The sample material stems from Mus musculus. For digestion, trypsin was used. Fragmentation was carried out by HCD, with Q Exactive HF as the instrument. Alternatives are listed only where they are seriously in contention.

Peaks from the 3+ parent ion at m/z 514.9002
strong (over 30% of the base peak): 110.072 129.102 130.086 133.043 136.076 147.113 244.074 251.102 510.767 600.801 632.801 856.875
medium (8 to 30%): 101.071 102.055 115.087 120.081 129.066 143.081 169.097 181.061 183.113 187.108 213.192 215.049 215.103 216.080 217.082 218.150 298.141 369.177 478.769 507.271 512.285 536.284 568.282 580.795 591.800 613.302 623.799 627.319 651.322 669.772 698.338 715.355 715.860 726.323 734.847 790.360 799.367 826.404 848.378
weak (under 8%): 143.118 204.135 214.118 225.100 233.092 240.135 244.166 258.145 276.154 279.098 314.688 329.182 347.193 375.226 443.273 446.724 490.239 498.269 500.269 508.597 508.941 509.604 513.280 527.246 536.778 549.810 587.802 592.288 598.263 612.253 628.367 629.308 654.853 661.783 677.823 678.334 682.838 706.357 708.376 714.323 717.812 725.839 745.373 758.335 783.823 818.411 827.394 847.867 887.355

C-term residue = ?
K, lysine.

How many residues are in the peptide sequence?
The peptide has 12 residues.

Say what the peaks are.
147.113 y1 +K, 204.135 y2 +G, 507.271 y4 +M(+15.99)R, 510.767 y8²⁺, 568.282 y9²⁺ +D, 632.801 y10²⁺ +E, 279.098 b2 +DY, 129.102 y1-H2O, 130.086 y1-NH3, 187.108 y2-NH3, 443.273 y4-CH4SO, 490.239 y4-NH3, 478.769 y8-CH4SO²⁺, 536.284 y9-CH4SO²⁺, 600.801 y10-CH4SO²⁺, 623.799 y10-H2O²⁺, 251.102 a2, 102.055 imm. E, 136.076 imm. Y

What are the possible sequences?
DYEDLREDM(+15.99)RGK
Confidence: confident
Other candidates: none